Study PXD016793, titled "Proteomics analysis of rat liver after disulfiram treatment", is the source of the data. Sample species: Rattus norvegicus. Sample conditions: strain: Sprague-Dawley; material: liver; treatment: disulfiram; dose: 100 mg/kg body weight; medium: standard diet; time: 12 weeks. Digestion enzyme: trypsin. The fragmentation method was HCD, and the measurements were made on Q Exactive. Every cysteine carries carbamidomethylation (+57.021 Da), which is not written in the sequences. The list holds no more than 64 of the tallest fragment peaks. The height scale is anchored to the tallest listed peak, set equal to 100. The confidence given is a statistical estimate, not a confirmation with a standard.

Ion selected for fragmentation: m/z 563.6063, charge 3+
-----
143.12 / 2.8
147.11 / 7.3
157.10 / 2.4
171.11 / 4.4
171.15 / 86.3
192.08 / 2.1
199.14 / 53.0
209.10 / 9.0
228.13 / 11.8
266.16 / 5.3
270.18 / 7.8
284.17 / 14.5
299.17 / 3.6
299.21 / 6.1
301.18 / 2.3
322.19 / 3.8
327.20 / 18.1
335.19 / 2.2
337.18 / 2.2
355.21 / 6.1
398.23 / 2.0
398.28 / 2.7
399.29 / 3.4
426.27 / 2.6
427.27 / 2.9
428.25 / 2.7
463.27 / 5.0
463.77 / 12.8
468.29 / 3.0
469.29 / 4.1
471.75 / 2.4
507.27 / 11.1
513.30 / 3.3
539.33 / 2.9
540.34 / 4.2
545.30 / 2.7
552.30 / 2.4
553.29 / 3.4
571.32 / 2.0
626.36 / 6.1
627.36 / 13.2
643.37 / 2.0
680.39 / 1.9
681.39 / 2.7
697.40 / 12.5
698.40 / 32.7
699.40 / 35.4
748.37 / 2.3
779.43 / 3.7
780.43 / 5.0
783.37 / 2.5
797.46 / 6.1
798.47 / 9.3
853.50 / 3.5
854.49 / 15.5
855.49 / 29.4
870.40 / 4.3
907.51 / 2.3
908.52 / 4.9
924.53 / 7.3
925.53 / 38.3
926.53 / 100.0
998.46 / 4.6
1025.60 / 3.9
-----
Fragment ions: y1 = 147.11 | b2 = 209.10 | b3 = 322.19 | b7-H2O++ = 337.18 | b5 = 507.27 | b8 = 748.37 | y6 = 783.37 | y7 = 870.40 | y9 = 998.46
Proposed sequence: AHIANPSGASTECFVK (strong, 90%)
PTMs: only the fixed ones | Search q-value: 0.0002 | From protein: Filamin B (Flnb, A0A0G2JXT8) | Residues: 1268-1283 | Organism: Rattus norvegicus | Stretches of unproven order: A1-H2, A4-N5, P6-S7, T11-V15